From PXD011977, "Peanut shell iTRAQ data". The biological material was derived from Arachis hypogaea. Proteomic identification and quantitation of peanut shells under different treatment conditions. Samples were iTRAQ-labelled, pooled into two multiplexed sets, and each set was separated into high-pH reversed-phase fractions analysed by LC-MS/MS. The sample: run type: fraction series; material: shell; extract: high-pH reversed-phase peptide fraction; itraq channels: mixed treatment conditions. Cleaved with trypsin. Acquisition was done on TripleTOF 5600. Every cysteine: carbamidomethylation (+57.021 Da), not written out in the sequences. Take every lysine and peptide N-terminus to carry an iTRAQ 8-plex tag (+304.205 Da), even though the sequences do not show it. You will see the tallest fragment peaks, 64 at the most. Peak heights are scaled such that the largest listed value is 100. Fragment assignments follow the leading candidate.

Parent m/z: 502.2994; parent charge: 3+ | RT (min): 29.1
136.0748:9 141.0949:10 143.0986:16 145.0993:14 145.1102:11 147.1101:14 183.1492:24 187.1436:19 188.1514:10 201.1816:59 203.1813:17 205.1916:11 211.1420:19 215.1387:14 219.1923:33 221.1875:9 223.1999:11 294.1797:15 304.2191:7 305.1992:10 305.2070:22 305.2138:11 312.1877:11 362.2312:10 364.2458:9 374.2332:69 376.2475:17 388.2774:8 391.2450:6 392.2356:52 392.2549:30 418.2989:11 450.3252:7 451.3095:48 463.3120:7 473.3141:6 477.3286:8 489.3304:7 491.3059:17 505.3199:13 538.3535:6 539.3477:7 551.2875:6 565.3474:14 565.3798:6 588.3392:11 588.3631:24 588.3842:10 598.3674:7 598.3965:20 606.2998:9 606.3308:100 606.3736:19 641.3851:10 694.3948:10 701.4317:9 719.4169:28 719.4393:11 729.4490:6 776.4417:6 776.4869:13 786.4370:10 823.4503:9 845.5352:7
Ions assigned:
m/z 305.2070: whole tag
m/z 364.2458: a1
m/z 392.2356: b1
m/z 451.3095: y1
m/z 477.3286: a2
m/z 505.3199: b2
m/z 588.3631: b3-18
m/z 598.3965: y2
m/z 606.3736: b3
m/z 701.4317: b4-18
m/z 719.4393: b4
m/z 729.4490: y3
m/z 776.4869: b5
m/z 786.4370: y4
Match: SLTIGMFK
Assignment confidence: secure
Modifications: only the fixed ones
Elemental formula: C55[13C]14H117N15[15N]2O17S
Theoretical neutral mass: 1503.8944 Da
Precursor mass error: -12.0 ppm
Bonds covered: 7 of 7
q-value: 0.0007